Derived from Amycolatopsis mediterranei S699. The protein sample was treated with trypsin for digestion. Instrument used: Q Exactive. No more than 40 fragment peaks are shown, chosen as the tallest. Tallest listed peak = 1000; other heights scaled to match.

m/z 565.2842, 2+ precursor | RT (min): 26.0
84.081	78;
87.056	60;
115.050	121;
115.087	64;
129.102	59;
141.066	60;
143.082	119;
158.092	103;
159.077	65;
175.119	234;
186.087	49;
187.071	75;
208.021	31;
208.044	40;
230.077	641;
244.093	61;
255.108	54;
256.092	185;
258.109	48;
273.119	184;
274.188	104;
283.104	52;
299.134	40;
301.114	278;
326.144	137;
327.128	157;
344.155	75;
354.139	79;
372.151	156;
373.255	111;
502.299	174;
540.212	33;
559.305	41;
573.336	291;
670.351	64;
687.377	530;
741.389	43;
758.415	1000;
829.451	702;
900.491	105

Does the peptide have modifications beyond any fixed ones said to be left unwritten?
No, nothing to report.

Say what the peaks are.
87.056 (a2) | 115.050 (b2) | 115.087 (int(AA-28)) | 143.082 (int(AA)) | 158.092 (y1-17) | 159.077 (int(DA-28)) | 175.119 (y1) | 186.087 (int(AN)) | 187.071 (int(DA)) | 230.077 (b3) | 244.093 (int(GDA)) | 258.109 (int(DAA)) | 273.119 (a4) | 274.188 (y2) | 283.104 (b4-18) | 301.114 (b4) | 344.155 (a5) | 354.139 (b5-18) | 372.151 (b5) | 373.255 (y3) | 502.299 (y4) | 573.336 (y5) | 670.351 (y6-17) | 687.377 (y6) | 741.389 (y7-17) | 758.415 (y7) | 829.451 (y8) | 900.491 (y9)

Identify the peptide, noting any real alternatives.
GGDAAANAEVVR
Chance of being right: 99%
Alternatives: none close

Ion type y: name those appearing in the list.
y1, y2, y3, y4, y5, y6, y7, y8 and y9.

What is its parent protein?
Anthranilate phosphoribosyltransferase (trpD, A0A9R0NU66), residues 270 to 281.

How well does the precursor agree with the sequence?
Taking 565.2835 as the calculated m/z, the error equals +1.3 ppm.

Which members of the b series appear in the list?
b2, b3, b4 and b5.